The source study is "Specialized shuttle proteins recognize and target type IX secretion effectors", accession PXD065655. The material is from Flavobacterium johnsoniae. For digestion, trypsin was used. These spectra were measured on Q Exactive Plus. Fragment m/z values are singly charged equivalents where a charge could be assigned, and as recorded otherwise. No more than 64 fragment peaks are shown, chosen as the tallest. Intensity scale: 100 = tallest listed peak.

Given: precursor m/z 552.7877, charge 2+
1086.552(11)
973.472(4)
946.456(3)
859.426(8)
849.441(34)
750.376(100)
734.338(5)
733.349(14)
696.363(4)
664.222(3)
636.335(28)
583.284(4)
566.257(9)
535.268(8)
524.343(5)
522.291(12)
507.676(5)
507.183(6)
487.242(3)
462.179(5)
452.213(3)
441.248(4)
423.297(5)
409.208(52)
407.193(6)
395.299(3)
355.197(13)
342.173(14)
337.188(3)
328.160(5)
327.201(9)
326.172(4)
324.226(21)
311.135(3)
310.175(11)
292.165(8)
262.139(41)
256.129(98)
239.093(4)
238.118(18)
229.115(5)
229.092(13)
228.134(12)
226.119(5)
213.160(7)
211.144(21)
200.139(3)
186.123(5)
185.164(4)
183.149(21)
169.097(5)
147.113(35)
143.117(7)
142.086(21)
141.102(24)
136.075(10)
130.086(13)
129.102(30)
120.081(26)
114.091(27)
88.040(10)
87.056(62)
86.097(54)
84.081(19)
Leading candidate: (fo)-LNVNNLFDK (confidence 0.85) or none of these (confidence 0.15)
Precursor mass error: -0.3 ppm | Bond coverage: 8 of 8 | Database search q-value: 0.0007 | Order not fixed by the main ion series: none
Peaks accounted for: immonium K-NH3 (84.081) | immonium L/I (86.097) | immonium N (87.056) | immonium D (88.040) | a1 (114.091) | immonium F (120.081) | y1-H2O (129.102) | y1-NH3 (130.086) | b1 (142.086) | y1 (147.113) | a2 (228.134) | internal-NN (229.092) | b2-H2O (238.118) | b2 (256.129) | y2 (262.139) | a3 (327.201) | internal-NVN (328.160) | b3-H2O (337.188) | b3 (355.197) | y3 (409.208) | internal-VNNL (441.248) | b4-NH3 (452.213) | y4 (522.291) | b5-NH3 (566.257) | b5 (583.284) | y5 (636.335) | b6 (696.363) | y6-NH3 (733.349) | y6 (750.376) | y7 (849.441) | y8-NH3 (946.456)